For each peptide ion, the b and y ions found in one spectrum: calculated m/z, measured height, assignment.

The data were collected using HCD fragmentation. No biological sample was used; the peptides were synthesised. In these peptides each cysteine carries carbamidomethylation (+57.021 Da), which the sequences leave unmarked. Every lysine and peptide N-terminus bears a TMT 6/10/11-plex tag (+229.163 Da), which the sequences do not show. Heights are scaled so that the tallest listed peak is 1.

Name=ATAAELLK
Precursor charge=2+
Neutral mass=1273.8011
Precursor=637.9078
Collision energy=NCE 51
       MZ    Height       ion
  301.207     0.960       b1+
  376.276     0.470       y1+
  402.255     0.890       b2+
  473.292     1.000       b3+
  489.360     0.220       y2+
  544.329     0.890       b4+
  602.444     0.100       y3+
  673.372     0.770       b5+
  731.486     0.040       y4+
  786.456     0.070       b6+
  802.524     0.030       y5+

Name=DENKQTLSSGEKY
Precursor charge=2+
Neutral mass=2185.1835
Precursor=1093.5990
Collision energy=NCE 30
       MZ    Height       ion
  345.197     0.180       b1+
  474.240     0.100       b2+
  539.339     0.350       y2+
  588.283     0.080       b3+
  644.369     0.040      b7++
  725.403     0.170       y4+
  799.961     0.090     y10++
  812.435     0.190       y5+
  824.433     0.080     b11++
  856.983     0.310     y11++
  899.467     0.310       y6+
  921.504     1.000     y12++
  945.541     0.160       b4+
 1012.551     0.480       y7+
 1073.599     0.140       b5+
 1113.599     0.180       y8+
 1174.647     0.100       b6+
 1241.657     0.100       y9+
 1287.731     0.130       b7+
 1374.763     0.050       b8+
 1518.816     0.050      b10+
 1647.859     0.090      b11+
 1842.001     0.050      y12+

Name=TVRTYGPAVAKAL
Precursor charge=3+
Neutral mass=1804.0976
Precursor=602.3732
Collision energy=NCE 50
       MZ    Height       ion
  132.102     0.120       y1+
  203.139     0.050       y2+
  293.697     0.300      b3++
  331.218     1.000       b1+
  344.221     0.080      b4++
  425.753     0.030      b5++
  430.286     0.600       b2+
  454.264     0.170      b6++
  502.790     0.330      b7++
  538.309     0.420      b8++
  560.397     0.270       y3+
  586.387     0.110       b3+
  587.843     0.150      b9++
  623.361     0.050     b10++
  631.434     0.420       y4+
  687.435     0.030       b4+
  730.502     0.140       y5+
  801.540     0.070       y6+
  850.498     0.030       b5+
  898.592     0.040       y7+
  907.520     0.080       b6+
  955.614     0.030       y8+
 1004.573     0.040       b7+
 1075.610     0.140       b8+
 1174.678     0.080       b9+
 1219.725     0.050      y10+
 1245.715     0.070      b10+